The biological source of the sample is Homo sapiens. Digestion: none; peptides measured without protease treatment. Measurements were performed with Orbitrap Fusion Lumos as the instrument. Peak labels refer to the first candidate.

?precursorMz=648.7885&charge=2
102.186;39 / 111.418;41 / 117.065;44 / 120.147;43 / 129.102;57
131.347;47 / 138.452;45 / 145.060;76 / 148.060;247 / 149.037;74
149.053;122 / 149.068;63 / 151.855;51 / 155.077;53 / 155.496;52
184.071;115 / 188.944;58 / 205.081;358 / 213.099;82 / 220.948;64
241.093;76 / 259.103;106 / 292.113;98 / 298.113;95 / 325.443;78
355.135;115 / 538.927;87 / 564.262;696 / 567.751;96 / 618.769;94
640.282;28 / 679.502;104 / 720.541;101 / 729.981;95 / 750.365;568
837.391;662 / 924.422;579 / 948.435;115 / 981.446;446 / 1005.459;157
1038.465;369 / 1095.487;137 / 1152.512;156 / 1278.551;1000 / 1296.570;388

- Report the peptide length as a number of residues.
  16 residues in total.

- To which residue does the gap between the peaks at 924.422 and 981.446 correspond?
  The residue mass of glycine (G) is 57.021, which matches the gap of 57.024.

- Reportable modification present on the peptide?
  No.

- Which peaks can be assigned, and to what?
  148.06 (y1) | 205.08 (y2) | 292.11 (y3) | 564.26 (y6) | 750.37 (y8) | 837.39 (y9) | 924.42 (y10) | 981.45 (y11) | 1038.47 (y12) | 1095.49 (y13) | 1152.51 (y14) | 145.06 (b2) | 259.10 (b4) | 1005.46 (b13) | 567.75 (y14-H2O++) | 184.07 (b3-H2O) | 241.09 (b4-H2O) | 298.11 (b5-H2O) | 355.14 (b6-H2O) | 117.07 (a2) | 1296.57 (precursor)

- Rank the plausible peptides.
  GSGGGGSSSVKGSSGE
Confidence: confident
Other possibilities: none

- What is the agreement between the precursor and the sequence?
  Theoretical m/z 648.7868; mass error +2.7 ppm.

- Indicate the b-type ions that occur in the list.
  b2, b4 and b13.